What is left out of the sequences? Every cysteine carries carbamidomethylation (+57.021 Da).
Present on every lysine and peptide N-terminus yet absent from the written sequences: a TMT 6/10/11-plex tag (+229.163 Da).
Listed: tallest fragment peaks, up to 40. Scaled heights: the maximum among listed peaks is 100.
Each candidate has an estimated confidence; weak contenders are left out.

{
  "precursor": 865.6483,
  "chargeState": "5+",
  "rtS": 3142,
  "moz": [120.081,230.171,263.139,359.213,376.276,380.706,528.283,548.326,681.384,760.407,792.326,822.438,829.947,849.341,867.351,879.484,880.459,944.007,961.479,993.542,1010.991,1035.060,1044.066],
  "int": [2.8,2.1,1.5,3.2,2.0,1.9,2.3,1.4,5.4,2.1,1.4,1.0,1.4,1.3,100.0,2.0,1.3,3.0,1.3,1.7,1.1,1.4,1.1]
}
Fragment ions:
120.081  Imm-F
230.171  cleaved tag
376.276  y1
548.326  y3
681.384  b9^2
829.947  b12^2
879.484  b13^2
944.007  b14^2
993.542  b15^2
1035.060  b16-18^2
1044.066  b16^2
Likeliest peptide: FENAAAGNKPEAVEVTFADFDGVLYHISNPNGDK (prob. 0.60)

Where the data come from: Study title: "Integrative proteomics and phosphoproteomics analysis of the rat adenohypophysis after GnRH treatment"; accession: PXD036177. Taxon: Rattus norvegicus. Sample details: material: adenohypophysis; multiplexed conditions: negative control and GnRH (gonadorelin) treated. Peptides were generated by digestion with trypsin. The mass spectrometer used was Q Exactive HF, with HCD as the fragmentation method.